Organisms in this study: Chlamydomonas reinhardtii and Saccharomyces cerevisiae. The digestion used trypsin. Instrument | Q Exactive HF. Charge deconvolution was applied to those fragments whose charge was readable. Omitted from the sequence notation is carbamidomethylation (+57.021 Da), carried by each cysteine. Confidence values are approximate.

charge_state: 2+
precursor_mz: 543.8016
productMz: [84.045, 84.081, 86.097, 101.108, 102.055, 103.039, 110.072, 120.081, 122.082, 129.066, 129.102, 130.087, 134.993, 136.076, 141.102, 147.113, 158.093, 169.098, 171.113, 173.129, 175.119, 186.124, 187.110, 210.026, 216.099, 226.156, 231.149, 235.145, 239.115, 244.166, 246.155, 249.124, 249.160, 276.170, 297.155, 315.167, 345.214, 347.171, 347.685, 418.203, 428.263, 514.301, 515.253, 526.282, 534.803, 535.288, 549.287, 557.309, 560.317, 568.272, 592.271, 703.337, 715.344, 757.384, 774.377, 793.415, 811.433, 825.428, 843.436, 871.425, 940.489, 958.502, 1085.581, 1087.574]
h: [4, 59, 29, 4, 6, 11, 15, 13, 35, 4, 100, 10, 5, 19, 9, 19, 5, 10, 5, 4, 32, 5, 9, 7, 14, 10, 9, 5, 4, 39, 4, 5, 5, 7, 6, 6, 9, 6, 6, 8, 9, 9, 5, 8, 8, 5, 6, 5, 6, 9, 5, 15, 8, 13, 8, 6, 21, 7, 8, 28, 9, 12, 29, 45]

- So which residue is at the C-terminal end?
  K, lysine.

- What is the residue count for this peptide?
  9 residues.

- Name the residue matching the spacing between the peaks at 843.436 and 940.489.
  The spacing of 97.053 matches proline (P), whose residue mass is 97.053.

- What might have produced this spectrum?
  KFTEVHTPK - 0.99

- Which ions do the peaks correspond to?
  147.113: y1, 244.166: y2, 345.214: y3, 811.433: y7, 958.502: y8, 276.170: b2, 843.436: b7, 940.489: b8, 129.102: y1-H2O, 130.087: y1-NH3, 226.156: y2-H2O, 793.415: y7-H2O, 825.428: b7-H2O, 101.108: a1, 535.288: precursor-NH3²⁺, 84.045: imm E-H2O, 84.081: imm K-NH3, 102.055: imm E, 110.072: imm H, 120.081: imm F